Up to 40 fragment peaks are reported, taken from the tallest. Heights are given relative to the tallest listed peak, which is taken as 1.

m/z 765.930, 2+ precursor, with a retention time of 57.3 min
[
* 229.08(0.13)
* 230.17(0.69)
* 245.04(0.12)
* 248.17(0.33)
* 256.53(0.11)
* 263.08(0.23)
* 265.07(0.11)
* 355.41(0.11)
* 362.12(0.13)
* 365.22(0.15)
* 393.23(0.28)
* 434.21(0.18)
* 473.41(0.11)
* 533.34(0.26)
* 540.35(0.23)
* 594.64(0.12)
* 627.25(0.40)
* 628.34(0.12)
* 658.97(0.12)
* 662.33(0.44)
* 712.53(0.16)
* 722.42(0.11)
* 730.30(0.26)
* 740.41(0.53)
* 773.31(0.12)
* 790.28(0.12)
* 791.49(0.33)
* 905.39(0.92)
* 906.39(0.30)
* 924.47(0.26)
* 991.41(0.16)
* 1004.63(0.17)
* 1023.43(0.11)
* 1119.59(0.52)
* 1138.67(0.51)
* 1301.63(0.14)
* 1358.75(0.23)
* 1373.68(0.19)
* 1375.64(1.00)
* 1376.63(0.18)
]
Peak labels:
* 791.49 = y7
* 991.41 = y9
* 1138.67 = y10
* 393.23 = b1
* 540.35 = b2
* 627.25 = b3
* 740.41 = b4
* 924.47 = b6
* 1023.43 = b7
* 245.04 = y2-17
* 722.42 = b4-18
* 365.22 = a1
* 628.34 = b3 13C
Assignment: [TMT6plex]-YFSLPSVVFSR (almost certain)
Modified residues: a TMT 6/10/11-plex tag on the N-terminus | Molecular formula: C71[13C]4H112N15[15N]O18 | Theoretical neutral mass: 1529.8445 Da | Share of listed intensity explained: 31% | Cleavages seen: 6 of 10 | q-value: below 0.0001 | Protein match: UDP-glucuronosyltransferase 1A7 (Ugt1a7, Q6ZQM8) | Organism: Mus musculus | Measured neutral mass: 1529.845 Da

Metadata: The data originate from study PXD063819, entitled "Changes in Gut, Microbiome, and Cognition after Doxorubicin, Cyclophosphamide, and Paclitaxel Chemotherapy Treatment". Sample origin: Mus musculus. Proteins were proteolysed with trypsin. These spectra were measured on Orbitrap Eclipse. Fragments were measured at unit resolution, so match them within 0.5 m/z.